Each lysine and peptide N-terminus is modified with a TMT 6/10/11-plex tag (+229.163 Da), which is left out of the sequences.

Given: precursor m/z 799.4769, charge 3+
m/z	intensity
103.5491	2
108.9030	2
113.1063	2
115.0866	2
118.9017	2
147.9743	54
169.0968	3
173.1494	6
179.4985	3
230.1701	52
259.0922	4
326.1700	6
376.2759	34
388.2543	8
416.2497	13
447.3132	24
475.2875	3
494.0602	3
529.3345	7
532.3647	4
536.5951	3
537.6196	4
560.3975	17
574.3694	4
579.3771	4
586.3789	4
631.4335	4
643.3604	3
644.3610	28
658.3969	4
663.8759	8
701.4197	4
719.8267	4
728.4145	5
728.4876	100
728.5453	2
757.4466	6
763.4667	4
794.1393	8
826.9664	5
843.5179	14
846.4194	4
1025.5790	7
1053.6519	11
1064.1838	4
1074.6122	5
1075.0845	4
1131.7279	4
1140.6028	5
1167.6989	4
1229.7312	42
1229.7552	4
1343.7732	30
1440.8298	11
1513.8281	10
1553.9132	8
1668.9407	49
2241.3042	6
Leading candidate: WLDLKDNPLDPALAK - 0.99
Modified residues: only the fixed ones; Calculated mass: 2395.4084 Da; Mass error: +0.2 ppm; Residues the ladder does not order: K5-D6
Matched peaks:
ion	m/z
PA internal	169.10
tag ion	230.17
PLD internal	326.17
y1+	376.28
a1+	388.25
b1+	416.25
y2+	447.31
b2+	529.33
y3+	560.40
DLK internal	586.38
y4+	631.43
b3+	644.36
b7-NH3++	663.88
y5+	728.49
b4+	757.45
y6+	843.52
y8+	1053.65
y9+	1167.70
b6+	1229.73
b7+	1343.77
b8+	1440.83
b9+	1553.91
b10+	1668.94

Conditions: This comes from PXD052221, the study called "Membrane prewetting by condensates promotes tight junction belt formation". Species of origin: Canis lupus familiaris. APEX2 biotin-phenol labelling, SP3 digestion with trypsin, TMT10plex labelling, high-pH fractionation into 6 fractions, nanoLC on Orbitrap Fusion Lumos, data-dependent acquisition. The sample: strain: MDCK-II. The digesting enzyme was trypsin. Tandem mass spectra were obtained on Orbitrap Fusion Lumos.